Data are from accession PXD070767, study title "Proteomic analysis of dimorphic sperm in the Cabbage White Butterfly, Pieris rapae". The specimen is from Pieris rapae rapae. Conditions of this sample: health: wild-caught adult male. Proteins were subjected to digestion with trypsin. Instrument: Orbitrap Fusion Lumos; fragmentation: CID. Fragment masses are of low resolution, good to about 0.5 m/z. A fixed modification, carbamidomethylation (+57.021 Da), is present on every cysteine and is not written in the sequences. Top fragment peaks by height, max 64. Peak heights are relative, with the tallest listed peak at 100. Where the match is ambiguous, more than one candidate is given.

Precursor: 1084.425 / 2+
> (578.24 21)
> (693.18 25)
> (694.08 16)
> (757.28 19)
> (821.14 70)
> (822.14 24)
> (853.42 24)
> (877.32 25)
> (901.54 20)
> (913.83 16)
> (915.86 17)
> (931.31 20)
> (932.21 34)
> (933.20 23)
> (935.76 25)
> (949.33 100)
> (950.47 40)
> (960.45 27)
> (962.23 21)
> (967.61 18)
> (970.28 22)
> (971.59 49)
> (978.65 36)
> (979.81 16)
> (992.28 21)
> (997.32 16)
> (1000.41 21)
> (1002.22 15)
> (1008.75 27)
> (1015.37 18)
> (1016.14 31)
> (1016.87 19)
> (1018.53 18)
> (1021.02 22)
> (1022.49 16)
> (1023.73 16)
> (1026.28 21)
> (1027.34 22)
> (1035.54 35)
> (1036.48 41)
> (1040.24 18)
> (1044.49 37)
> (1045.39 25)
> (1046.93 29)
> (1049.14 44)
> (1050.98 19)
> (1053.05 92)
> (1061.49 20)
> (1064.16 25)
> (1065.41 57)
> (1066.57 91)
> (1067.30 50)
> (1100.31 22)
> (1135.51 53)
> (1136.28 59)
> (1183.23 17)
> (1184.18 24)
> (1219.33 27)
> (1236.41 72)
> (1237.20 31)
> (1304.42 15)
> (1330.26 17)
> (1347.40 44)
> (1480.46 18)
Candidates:
1) IDNDDDDETWQQDQQM(+15.99)R, very high
Elemental formula: C85H126N26O39S | Calculated monoisotopic mass: 2166.8396 Da | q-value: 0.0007 | Observed mass: 2166.835 Da | Order taken from the database: I1-D2, N3-D6, D7-E8, Q14-R17
Fragment ions: 578.24 = y4; 693.18 = y5; 821.14 = y6; 822.14 = y6 isotope; 931.31 = y7-H2O; 932.21 = b8; 933.20 = b8 isotope; 949.33 = y7; 950.47 = y7 isotope; 970.28 = y15²⁺; 1135.51 = y8; 1219.33 = b10; 1236.41 = y9; 1347.40 = b11; 1480.46 = y11